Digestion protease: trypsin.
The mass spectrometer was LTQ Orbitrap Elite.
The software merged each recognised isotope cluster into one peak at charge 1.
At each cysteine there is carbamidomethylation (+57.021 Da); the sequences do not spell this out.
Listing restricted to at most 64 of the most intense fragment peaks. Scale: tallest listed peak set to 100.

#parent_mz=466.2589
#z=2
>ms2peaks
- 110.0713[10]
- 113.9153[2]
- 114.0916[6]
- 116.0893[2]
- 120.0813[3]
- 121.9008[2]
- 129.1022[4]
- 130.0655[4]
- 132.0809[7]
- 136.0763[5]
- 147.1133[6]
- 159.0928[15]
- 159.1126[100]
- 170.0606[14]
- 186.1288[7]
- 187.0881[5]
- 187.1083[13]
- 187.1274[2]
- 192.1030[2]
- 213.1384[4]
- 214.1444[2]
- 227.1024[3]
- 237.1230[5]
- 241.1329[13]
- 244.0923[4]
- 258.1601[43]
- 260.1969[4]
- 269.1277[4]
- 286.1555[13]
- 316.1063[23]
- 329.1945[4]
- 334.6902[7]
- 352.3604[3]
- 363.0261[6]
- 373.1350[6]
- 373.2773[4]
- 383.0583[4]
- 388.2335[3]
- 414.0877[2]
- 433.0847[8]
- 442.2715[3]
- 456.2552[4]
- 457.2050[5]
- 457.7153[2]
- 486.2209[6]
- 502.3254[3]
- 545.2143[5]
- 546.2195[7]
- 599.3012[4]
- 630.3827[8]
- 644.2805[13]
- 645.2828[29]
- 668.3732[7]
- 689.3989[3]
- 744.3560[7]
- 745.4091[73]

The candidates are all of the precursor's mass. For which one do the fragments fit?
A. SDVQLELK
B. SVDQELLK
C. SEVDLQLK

Candidate B, SVDQELLK. How many b and y ions match? 4 for A, 7 for B and 2 for C.

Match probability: 99%
What each peak is: 129.1022 (y1-H2O); 147.1133 (y1); 159.1126 (a2); 187.1083 (b2); 260.1969 (y2); 373.1350 (DQE internal); 373.2773 (y3); 486.2209 (DQEL internal); 502.3254 (y4); 630.3827 (y5); 745.4091 (y6)